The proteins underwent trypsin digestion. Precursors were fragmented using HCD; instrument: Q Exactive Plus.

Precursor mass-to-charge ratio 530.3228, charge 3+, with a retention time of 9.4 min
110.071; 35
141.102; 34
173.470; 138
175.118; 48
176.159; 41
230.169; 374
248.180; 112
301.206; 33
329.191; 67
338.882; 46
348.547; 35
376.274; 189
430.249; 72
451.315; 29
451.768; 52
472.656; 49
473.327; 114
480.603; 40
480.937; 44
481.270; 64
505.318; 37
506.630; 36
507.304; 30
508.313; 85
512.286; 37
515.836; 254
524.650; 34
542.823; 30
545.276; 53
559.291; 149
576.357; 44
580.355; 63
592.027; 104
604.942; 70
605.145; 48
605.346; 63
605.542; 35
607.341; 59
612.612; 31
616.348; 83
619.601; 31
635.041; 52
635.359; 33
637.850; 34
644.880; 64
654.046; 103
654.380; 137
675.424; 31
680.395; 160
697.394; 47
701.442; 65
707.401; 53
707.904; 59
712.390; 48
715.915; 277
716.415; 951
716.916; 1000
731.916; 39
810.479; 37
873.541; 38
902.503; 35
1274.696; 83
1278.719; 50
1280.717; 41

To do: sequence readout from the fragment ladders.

The neutral mass is 1587.947 Da for the 3+ precursor at m/z 530.3228.

Reading the y ions from the C-terminus, with water plus a proton (19.018) as the start:
y1 376.274: +357.256 = K(+229.16)
y2 505.318: +129.044 = E
y3 576.357: +71.039 = A
Between the last y ion and the whole peptide (MH+): 1012.60 = an open gap

b series (read from the N-terminus; start 1.007, a proton):
b1 301.206: +300.199 = A with the terminal +229.16
b2 430.249: +129.043 = E
b3 559.291: +129.042 = E

Across the two ladders, b 559.291 to the complement of y 576.357: 454.31 = maybe K(+229.16) + P; order not shown

Putting the steps together: [TMT6plex]-AEE[gap 454.31]AEK[TMT6plex]. This is not a full sequence.

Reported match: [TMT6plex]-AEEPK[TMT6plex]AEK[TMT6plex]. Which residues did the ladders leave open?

Gap 454.31 -> PK[TMT6plex] (454.311)
Whole peptide: calculated 1587.944 Da, measured 1587.947.

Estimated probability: 99%
Explained peaks:
y1: 376.274
y2: 505.318
y3: 576.357
y5(2+): 515.836
y6(2+): 580.355
y7(2+): 644.880
b1: 301.206
b2: 430.249
b3: 559.291
b5(2+): 507.304
b6(2+): 542.823
b7(2+): 607.341
precursor-NH3(3+): 524.650
intact tag: 230.169